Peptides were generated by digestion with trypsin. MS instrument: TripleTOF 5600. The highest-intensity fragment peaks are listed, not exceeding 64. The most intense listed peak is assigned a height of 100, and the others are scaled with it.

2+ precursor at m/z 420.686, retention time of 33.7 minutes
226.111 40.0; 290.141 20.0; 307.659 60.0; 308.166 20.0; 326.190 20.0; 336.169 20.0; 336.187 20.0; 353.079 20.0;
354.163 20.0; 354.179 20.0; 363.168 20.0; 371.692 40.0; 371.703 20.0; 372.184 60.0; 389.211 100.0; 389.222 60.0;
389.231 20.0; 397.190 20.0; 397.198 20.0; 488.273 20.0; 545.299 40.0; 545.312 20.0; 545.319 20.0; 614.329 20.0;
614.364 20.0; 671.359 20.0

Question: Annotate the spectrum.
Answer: [(290.141, "y2 +DR"), (389.211, "y3 +V"), (488.273, "y4 +V"), (545.299, "y5 +G"), (353.079, "b4"), (372.184, "y3-NH3"), (307.659, "y6-H3PO4++"), (336.169, "y7-H3PO4++"), (354.179, "b5-H3PO4"), (371.692, "p-H3PO4++")]

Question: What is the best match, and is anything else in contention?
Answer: AGS[+79.9663]GVVDR (confidence 0.99)

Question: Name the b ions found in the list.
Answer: b4.